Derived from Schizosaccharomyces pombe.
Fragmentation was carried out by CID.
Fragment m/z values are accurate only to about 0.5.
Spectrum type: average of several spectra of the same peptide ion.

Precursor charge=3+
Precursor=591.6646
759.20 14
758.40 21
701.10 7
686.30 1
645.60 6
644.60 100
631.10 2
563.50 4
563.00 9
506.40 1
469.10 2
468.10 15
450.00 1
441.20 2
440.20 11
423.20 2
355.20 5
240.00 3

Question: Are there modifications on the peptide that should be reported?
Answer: None.

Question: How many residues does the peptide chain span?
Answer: Peptide length = 15 residues.

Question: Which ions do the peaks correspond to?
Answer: 563.00 -> y10++ | 644.60 -> y11++ +Y | 701.10 -> y12++ +I | 758.40 -> y13++ +D | 240.00 -> b2-H2O+ | 355.20 -> b3-H2O+ | 468.10 -> b4-H2O+ or y12+++

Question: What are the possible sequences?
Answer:
1. EQDIYLILVTLSTHK (secure)

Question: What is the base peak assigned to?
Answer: Identity of m/z 644.60: y11++ - the last 11 residues (YLILVTLSTHK), charge 2+.

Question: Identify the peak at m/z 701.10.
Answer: The ion y12++ accounts for m/z 701.10: the last 12 residues (IYLILVTLSTHK), charge 2+.

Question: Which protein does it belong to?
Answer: Aminopeptidase 1 (ape1, Q9USX1), residues 773 to 787.

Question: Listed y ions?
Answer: y10, y11, y12 and y13.